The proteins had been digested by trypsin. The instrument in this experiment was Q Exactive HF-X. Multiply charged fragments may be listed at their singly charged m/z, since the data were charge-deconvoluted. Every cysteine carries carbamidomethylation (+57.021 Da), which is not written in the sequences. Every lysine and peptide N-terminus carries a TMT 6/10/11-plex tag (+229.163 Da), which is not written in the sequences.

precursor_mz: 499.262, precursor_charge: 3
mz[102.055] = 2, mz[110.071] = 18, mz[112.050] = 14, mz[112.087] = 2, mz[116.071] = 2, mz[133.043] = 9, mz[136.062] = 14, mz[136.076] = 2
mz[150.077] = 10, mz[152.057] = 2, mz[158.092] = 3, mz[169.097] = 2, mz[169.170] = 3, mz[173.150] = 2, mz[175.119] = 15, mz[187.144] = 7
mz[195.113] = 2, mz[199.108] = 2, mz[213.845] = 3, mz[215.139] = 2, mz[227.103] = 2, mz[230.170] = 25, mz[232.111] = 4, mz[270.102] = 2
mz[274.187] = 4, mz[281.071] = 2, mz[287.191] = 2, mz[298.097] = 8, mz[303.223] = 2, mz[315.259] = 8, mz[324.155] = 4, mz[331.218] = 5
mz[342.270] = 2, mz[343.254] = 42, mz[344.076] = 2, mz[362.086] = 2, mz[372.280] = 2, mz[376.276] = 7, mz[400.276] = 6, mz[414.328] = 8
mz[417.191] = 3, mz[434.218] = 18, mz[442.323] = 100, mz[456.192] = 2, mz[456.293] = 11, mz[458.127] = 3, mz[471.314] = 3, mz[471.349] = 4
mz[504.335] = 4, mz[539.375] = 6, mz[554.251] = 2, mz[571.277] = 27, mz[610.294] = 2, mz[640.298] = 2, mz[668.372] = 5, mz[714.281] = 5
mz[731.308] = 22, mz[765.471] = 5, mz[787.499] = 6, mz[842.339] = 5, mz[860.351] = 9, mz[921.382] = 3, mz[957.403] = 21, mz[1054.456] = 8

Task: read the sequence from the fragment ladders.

The neutral mass is 1494.764 Da for the 3+ precursor at m/z 499.262.

y ions in order from the C-terminus, measured from water plus a proton (19.018):
y1 175.119: +156.101 = R
y2 274.187: +99.068 = V
y3 434.218: +160.031 = C(+57.02)
y4 571.277: +137.059 = H
y5 731.308: +160.031 = C(+57.02)
y6 860.351: +129.043 = E
y7 957.403: +97.052 = P
y8 1054.456: +97.053 = P
Delta (MH+ - last y): 441.32 = a gap (could be L/I + V, after taking off the terminal +229.16, in either order)

b series, N-terminal end first, starting from the mass of a proton (1.007):
b1 343.254: +342.247 = L/I with the terminal +229.16
b2 442.323: +99.069 = V
b3 539.375: +97.052 = P
b5 765.471: +226.096 = a gap (could be E + P, in either order)

The peptide that matches is LVPPECHCVR, with a calculated mass of 1494.764 Da. The steps do not tell L from I, so the letters chosen there are not shown by the ladders.

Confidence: 0.99
Annotated peaks: 175.12 y1 +R; 274.19 y2 +V; 434.22 y3 +C; 571.28 y4 +H; 731.31 y5 +C; 860.35 y6 +E; 957.40 y7 +P; 1054.46 y8 +P; 343.25 b1 +L; 442.32 b2 +V; 539.38 b3 +P; 765.47 b5 +PE; 158.09 y1-NH3; 417.19 y3-NH3; 554.25 y4-NH3; 714.28 y5-NH3; 842.34 y6-H2O; 315.26 a1; 414.33 a2; 195.11 PP internal; 199.11 PE-CO internal; 227.10 PE internal; 270.10 CH-CO internal; 298.10 CH internal; 324.16 PPE internal; 458.13 CHC internal; 102.06 imm(E); 110.07 imm(H); 112.09 imm(R-NH3); 133.04 imm(C(cam)); 230.17 whole tag